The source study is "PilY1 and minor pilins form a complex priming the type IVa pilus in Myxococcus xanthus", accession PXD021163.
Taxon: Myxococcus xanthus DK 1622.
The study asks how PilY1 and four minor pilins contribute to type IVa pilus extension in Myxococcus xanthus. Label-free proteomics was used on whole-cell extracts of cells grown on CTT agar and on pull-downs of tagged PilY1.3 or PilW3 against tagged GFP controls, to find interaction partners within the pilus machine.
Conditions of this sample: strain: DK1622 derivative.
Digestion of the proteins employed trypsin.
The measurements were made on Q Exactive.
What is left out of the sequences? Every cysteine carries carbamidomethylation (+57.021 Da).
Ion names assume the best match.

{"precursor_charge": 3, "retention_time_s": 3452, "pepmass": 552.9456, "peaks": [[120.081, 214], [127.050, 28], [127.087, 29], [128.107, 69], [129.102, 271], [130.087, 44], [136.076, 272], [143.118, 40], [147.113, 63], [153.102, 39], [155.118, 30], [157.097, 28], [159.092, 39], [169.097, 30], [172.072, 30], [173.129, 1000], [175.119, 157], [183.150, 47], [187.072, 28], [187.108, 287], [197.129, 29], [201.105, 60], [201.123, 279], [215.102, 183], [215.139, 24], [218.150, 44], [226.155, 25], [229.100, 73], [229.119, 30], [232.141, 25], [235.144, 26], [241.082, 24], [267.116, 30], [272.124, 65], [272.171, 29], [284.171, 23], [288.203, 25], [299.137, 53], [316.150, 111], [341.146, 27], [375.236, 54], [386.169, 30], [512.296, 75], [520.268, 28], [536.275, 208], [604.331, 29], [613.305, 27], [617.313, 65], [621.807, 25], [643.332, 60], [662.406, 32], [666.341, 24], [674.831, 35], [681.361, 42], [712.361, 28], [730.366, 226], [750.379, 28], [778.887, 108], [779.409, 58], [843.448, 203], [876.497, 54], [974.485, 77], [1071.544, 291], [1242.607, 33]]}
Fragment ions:
175.119 → y1
288.203 → y2
375.236 → y3
512.296 → y4
643.332 → y5
730.366 → y6
843.448 → y7
974.485 → y8
1071.544 → y9
536.275 → y9++
1242.607 → y11
621.807 → y11++
201.123 → b2
316.150 → b3
712.361 → y6-H2O
173.129 → a2
129.102 → int(VG-CO)
157.097 → int(VG)
172.072 → int(GN)
187.108 → int(VD-CO)
201.105 → int(PM-CO)
215.102 → int(VD)
229.100 → int(PM)
272.124 → int(DVG)
386.169 → int(DVGN)
Putative peptide: TVDVGNPMLSMHSIR
Est. probability: 99%
Competing matches: none found
Formula: C69H117N21O22S2 | Monoisotopic mass: 1655.8123 Da | Precursor mass error: +1.6 ppm | Taxon: Myxococcus xanthus | Stretches of unproven order: T1-V2, G5-N6